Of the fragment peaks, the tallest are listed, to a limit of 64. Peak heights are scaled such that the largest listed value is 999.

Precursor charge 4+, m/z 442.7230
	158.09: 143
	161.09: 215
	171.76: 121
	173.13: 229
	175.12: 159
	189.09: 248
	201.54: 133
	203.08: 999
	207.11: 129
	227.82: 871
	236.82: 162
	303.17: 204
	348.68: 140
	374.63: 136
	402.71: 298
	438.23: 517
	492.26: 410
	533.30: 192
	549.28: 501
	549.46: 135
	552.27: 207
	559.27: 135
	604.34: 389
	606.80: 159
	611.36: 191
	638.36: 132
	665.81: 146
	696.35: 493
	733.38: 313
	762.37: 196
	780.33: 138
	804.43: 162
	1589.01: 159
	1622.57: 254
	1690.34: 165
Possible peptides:
  LARYEEMAAEAEKTR 0.99
Elemental formula: C74H122N22O26S
Calculated mass: 1766.8621 Da
Intensity explained: 30%
Bonds covered: 8 of 14
Precursor neutral mass: 1766.863 Da
Order taken from the database: A2-E6, E12-T14
Annotation:
ion	m/z
y8++	438.23
y5	604.34
y6	733.38
y7++	402.71
y14+++	552.27
b6	762.37
y4	533.30
y7	804.43
y1	175.12
y1-NH3	158.09
y10-H2O++	559.27

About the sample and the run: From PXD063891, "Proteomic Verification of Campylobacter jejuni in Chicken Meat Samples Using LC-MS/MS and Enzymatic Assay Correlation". Sample details: material: bacterial colonies isolated from retail chicken meat; medium: selective agar, microaerobic, 37 °C; extract: whole-cell lysate, in-gel trypsin digest. Proteolysis: trypsin. The experiment used Orbitrap Exploris 240 as its mass spectrometer.